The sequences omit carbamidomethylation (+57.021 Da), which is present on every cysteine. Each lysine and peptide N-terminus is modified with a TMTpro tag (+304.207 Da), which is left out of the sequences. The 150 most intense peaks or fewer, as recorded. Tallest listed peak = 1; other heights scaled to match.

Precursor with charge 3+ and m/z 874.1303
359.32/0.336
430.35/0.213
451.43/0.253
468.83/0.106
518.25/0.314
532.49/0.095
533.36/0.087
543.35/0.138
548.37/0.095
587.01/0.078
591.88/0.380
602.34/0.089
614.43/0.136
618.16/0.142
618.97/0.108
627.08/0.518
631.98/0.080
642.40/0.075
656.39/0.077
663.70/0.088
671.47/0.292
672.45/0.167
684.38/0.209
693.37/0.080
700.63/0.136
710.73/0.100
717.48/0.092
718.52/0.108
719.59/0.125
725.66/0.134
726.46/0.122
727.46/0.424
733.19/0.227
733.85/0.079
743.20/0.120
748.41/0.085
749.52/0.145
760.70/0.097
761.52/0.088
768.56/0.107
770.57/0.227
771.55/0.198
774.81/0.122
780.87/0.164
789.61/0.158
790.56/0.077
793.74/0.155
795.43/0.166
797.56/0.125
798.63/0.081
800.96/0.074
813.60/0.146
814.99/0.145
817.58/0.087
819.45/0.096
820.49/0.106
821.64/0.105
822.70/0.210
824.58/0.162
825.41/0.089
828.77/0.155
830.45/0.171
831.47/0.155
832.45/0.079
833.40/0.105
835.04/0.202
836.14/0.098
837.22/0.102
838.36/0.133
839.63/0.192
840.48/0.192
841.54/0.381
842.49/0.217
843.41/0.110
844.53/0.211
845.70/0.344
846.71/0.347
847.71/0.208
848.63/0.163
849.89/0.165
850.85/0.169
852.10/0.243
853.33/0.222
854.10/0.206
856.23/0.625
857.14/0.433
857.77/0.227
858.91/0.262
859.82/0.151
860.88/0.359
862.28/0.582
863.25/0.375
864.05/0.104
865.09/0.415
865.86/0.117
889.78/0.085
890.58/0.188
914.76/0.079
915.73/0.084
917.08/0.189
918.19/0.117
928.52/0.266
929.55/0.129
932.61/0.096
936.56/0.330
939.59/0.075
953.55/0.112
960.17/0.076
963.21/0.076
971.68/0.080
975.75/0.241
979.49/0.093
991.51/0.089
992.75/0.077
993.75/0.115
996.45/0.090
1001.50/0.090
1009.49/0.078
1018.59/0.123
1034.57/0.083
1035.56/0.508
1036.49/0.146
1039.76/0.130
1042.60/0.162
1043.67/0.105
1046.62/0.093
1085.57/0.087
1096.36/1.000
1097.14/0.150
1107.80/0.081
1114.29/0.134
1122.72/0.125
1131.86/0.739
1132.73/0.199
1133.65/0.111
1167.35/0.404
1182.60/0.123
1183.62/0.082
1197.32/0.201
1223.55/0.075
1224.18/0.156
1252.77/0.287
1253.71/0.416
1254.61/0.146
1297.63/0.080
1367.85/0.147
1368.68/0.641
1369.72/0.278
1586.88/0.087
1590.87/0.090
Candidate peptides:
1. QVCEDVFADPLNSAVQLAALR (prob. 99%)
Modified residues: only the fixed ones | Elemental formula: C108[13C]7H187N29[15N]2O36S | Theoretical neutral mass: 2619.3651 Da | Cleavages seen: 16 of 20 | From protein: Armadillo repeat-containing protein 10 (Armc10, B1WBW4) | Protein positions: 144-164
Assigned peaks:
- y3, 359.32
- y4, 430.35
- y5, 543.35
- b7^2+, 591.88
- y12^2+, 627.08
- y6, 671.47
- y6 iso1, 672.45
- y13^2+, 684.38
- b10^2+, 733.85
- y7, 770.57
- y15^2+, 793.74
- y8-NH3, 824.58
- y8-NH3 iso1, 825.41
- y8, 841.54
- y8 iso1, 842.49
- b12^2+, 846.71
- b13^2+, 890.58
- y9, 928.52
- y9 iso1, 929.55
- b5, 936.56
- b15^2+, 975.75
- b6, 1035.56
- b6 iso1, 1036.49
- b16^2+, 1039.76
- y10, 1042.60
- y10 iso1, 1043.67
- b17^2+, 1096.36
- b18^2+, 1131.86
- b19^2+, 1167.35
- b7, 1182.60
- b7 iso1, 1183.62
- b20^2+, 1223.55
- y12, 1252.77
- b8, 1253.71
- b8 iso1, 1254.61
- y13, 1367.85
- b9, 1368.68
- b9 iso1, 1369.72

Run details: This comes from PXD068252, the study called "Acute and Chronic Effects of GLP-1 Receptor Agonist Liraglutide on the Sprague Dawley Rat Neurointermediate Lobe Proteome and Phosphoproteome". Sample organism: Rattus norvegicus. Sample details: material: neurointermediate lobe of pituitary; strain: Sprague Dawley; fraction: 10. The proteins were cleaved with trypsin. Run on Orbitrap Fusion Lumos, fragmented with CID. Fragment tolerance: 0.5 m/z.